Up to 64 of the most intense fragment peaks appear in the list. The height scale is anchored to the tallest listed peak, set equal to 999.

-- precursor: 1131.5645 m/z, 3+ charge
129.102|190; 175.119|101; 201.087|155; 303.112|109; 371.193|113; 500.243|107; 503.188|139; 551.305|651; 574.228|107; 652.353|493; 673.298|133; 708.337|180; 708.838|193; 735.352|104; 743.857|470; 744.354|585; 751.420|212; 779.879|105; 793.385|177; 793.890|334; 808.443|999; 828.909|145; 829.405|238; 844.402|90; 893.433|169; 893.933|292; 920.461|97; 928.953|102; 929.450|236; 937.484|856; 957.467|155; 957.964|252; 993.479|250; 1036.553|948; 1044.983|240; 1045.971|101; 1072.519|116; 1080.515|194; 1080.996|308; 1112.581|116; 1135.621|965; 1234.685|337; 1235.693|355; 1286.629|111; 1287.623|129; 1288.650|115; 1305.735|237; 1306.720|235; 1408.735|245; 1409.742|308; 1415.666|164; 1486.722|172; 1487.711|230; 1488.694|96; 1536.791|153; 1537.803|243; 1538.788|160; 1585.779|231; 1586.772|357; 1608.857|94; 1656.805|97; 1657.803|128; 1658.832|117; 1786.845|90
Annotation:
ion	m/z
y1	175.119
y5	551.305
y6	652.353
y7	751.420
y8	808.443
y9	937.484
y10	1036.553
y11	1135.621
y12	1234.685
y13	1305.735
y14	1408.735
y16	1536.791
y26(2+)	1288.650
b10	1072.519
b12	1286.629
b13	1415.666
b13(2+)	708.337
b14	1486.722
b14(2+)	743.857
b15	1585.779
b15(2+)	793.385
b16	1656.805
b16(2+)	828.909
b17(2+)	893.433
b18(2+)	928.953
b19(2+)	957.467
y9-NH3	920.461
b14-NH3(2+)	735.352
internal-AE	201.087
internal-AGAC	303.112
internal-EAVA	371.193
internal-RDVE	500.243
b13(2+) M+1	708.838
b14(2+) M+1	744.354
b15(2+) M+1	793.890
b16(2+) M+1	829.405
b17(2+) M+1	893.933
b19(2+) M+1	957.964
y12 M+1	1235.693
b12 M+1	1287.623
y14 M+1	1409.742
y16 M+1	1537.803
b15 M+1	1586.772
b16 M+1	1657.803
Sequences that fit:
#1 SSAEEEALVRDVEAVAEAGACAVVVEGVTPHAAR [firm]
PTMs: none
Elemental formula: C142H234N42O52S
Theoretical neutral mass: 3391.6678 Da
Mass error: +1.1 ppm
Matched intensity: 80%
Cleavages seen: 21 of 33
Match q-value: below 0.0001
Protein: 3-methyl-2-oxobutanoate hydroxymethyltransferase (panB, B2UME9)
Protein positions: 157-190
Taxon: Akkermansia muciniphila
Precursor neutral mass: 3391.672 Da

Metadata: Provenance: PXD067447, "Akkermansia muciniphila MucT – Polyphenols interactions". The analysed material came from Akkermansia muciniphila ATCC BAA-835. The peptides come from proteins digested with trypsin. Which instrument and fragmentation? Orbitrap Exploris 480 and HCD.